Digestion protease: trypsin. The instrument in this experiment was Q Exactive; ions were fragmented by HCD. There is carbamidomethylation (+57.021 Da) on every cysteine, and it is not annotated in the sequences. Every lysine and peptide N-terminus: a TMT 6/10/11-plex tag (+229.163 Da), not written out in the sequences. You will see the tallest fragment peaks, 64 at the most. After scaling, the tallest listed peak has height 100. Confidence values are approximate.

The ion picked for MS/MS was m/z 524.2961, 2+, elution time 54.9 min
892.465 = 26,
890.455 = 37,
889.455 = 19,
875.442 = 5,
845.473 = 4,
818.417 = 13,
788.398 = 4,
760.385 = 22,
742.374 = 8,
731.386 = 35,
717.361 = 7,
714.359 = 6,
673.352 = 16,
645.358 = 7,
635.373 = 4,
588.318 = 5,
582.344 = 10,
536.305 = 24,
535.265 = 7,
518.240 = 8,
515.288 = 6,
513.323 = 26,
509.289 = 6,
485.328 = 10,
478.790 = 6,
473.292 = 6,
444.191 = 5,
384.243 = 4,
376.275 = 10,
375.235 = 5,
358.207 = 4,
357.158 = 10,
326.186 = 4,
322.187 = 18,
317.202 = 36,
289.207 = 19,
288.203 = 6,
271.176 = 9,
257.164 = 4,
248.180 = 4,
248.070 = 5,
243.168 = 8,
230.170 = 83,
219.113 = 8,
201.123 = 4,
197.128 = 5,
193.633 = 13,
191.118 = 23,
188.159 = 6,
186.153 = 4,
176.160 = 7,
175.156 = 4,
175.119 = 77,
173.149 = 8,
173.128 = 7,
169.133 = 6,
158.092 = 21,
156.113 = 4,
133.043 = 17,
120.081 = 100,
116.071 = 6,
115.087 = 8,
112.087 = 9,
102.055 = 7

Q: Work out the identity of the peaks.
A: 175.119 = y1 | 288.203 = y2 | 375.235 = y3 | 535.265 = y4 | 731.386 = y6 | 317.202 = b1 | 513.323 = b3 | 673.352 = b4 | 760.385 = b5 | 158.092 = y1-NH3 | 271.176 = y2-NH3 | 358.207 = y3-NH3 | 518.240 = y4-NH3 | 714.359 = y6-NH3 | 742.374 = b5-H2O | 289.207 = a1 | 485.328 = a3 | 645.358 = a4 | 515.288 = p-H2O(2+) | 357.158 = PVC internal | 444.191 = PVCS internal | 112.087 = Imm-R-NH3 | 133.043 = Imm-C(cam) | 230.170 = whole tag

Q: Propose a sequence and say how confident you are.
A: SPVCSLR
Chance of being right: 0.99

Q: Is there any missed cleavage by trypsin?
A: No missed sites.